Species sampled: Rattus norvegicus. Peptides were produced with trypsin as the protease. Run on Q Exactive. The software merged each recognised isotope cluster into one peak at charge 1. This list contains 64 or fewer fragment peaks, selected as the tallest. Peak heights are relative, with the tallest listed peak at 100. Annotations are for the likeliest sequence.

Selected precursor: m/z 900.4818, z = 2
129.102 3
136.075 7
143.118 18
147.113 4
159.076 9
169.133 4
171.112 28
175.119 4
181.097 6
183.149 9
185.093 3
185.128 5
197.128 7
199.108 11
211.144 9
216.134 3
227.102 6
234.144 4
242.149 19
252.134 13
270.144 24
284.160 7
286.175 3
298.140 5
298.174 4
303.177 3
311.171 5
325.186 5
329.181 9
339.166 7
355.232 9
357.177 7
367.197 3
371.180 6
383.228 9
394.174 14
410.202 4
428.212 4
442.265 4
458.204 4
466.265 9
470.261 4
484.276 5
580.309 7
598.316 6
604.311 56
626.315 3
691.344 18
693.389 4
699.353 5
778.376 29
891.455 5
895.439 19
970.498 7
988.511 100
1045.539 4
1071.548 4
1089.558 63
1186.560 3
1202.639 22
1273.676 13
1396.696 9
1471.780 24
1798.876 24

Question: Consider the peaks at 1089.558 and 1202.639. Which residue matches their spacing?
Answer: The step is 113.081; leucine or isoleucine (L/I) has residue mass 113.084 and matches it.

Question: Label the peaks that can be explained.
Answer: 129.102 is y1-18, 143.118 is a2, 147.113 is y1, 159.076 is internal AS, 171.112 is b2, 181.097 is internal PT-18, 183.149 is internal PI-28, 185.093 is internal SP, 185.128 is internal LA, 199.108 is internal PT, 211.144 is internal PI, 216.134 is y2-18, 234.144 is y2, 242.149 is b3, 252.134 is internal PTA-18, 270.144 is internal PTA, 286.175 is internal TAI, 298.174 is internal PIS, 311.171 is b4-18, 329.181 is b4, 357.177 is internal ASPT, 383.228 is internal PTAI, 394.174 is y3, 458.204 is internal SPLC(cam), 484.276 is internal PTAIT, 580.309 is b7-18, 598.316 is b7, 604.311 is y5, 691.344 is y6, 693.389 is b8-18, 778.376 is y7, 891.455 is y8, 970.498 is y9-18, 988.511 is y9, 1071.548 is y10-18, 1089.558 is y10, 1202.639 is y11, 1273.676 is y12, 1471.780 is y14

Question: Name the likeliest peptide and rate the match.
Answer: GLASPTAITPISSPLC(cam)SK (0.99)

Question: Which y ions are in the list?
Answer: y1, y2, y3, y5, y6, y7, y8, y9, y10, y11, y12 and y14.

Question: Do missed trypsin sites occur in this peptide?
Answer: No.

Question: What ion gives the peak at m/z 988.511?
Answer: The identity of the m/z 988.511 peak is y9: the last 9 residues (PISSPLCSK), charge 1+.